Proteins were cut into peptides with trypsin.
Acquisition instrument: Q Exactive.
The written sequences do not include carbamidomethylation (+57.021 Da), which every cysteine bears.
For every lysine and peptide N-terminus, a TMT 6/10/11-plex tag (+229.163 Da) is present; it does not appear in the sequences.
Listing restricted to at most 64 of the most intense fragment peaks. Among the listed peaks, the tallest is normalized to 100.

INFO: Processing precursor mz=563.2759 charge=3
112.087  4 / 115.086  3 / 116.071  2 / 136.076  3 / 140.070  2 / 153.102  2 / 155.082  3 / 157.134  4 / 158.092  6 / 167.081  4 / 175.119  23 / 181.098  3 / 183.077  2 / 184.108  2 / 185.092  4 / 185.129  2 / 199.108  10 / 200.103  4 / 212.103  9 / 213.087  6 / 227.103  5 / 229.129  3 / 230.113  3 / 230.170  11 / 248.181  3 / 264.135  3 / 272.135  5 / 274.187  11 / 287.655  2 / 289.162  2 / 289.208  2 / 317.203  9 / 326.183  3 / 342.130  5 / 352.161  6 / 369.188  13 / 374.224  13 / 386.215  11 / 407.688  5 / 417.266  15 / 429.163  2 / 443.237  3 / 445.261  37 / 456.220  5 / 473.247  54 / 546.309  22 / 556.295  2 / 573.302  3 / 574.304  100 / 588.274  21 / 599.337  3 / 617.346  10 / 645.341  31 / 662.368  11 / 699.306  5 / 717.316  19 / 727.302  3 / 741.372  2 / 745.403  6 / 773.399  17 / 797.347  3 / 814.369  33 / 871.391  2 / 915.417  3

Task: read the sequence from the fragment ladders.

Neutral precursor mass: 1686.806 Da, from m/z 563.2759 at charge 3+.

Stepping through the y ions from the C-terminus, beginning from water plus a proton (19.018):
y1 175.119: +156.101 = R
y2 289.162: +114.043 = N
y3 386.215: +97.053 = P
y4 473.247: +87.032 = S
y5 588.274: +115.027 = D
y6 717.316: +129.042 = E
y7 814.369: +97.053 = P
y8 915.417: +101.048 = T
Delta (MH+ - last y): 772.40 = unidentified residues

b series, reading in from the N-terminus, initial value a proton (1.007):
b1 317.203: +316.196 = S with the terminal +229.16
b2 374.224: +57.021 = G
b3 445.261: +71.037 = A
b4 574.304: +129.043 = E
b5 645.341: +71.037 = A
b6 773.399: +128.058 = Q

Spectrum assigned to SGAEAQTPEDSPNR (calc. 1686.801 Da).

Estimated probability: 99%
Peaks accounted for: {"R-17 immonium": 112.087, "y1-17": 158.092, "int SP-18": 167.081, "y1": 175.119, "int TP-18": 181.098, "int PN-28": 184.108, "int SP": 185.092, "int TP": 199.108, "int AQ": 200.103, "int PN": 212.103, "int PE": 227.103, "int QT": 230.113, "whole tag": 230.170, "y2-17": 272.135, "y2": 289.162, "a1": 289.208, "b1": 317.203, "int PED": 342.130, "y3-17": 369.188, "b2": 374.224, "y3": 386.215, "y7^2": 407.688, "a3": 417.266, "int PEDS": 429.163, "b3": 445.261, "y4-17": 456.220, "y4": 473.247, "a4": 546.309, "b4-18": 556.295, "b4": 574.304, "y5": 588.274, "a5": 617.346, "b5": 645.341, "y6-18": 699.306, "y6": 717.316, "a6": 745.403, "b6": 773.399, "y7-17": 797.347, "y7": 814.369, "y8": 915.417}